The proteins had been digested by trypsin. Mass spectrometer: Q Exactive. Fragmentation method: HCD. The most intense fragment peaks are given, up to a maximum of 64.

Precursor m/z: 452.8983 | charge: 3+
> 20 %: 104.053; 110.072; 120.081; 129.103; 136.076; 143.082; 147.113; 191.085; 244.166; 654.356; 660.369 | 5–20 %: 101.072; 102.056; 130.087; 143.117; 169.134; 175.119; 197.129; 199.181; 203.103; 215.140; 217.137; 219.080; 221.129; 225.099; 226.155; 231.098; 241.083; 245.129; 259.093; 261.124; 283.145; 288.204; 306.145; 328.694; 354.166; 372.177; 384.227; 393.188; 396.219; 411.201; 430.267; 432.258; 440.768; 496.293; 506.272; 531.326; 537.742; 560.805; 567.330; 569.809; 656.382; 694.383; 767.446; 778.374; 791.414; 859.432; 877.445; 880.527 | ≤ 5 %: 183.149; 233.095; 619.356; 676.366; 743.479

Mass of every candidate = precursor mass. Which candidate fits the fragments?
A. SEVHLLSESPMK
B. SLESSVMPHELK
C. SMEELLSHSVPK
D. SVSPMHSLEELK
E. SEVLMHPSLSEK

Answer: C
The b and y ions that match come to 1 for A, 1 for B, 11 for C, 1 for D and 2 for E.

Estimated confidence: confident
Fragment matches: 102.056 = immonium E, 104.053 = immonium M, 110.072 = immonium H, 129.103 = y1-H2O+, 130.087 = y1-NH3+, 147.113 = y1+, 191.085 = a2+, 219.080 = b2+, 226.155 = y2-H2O+, 244.166 = y2+, 354.166 = EEL-H2O internal, 372.177 = EEL internal, 384.227 = y7++, 411.201 = SHSV internal, 430.267 = y4+, 432.258 = y8-NH3++, 440.768 = y8++, 560.805 = y10-H2O++, 567.330 = y5+, 569.809 = y10++, 654.356 = y6+, 767.446 = y7+, 880.527 = y8+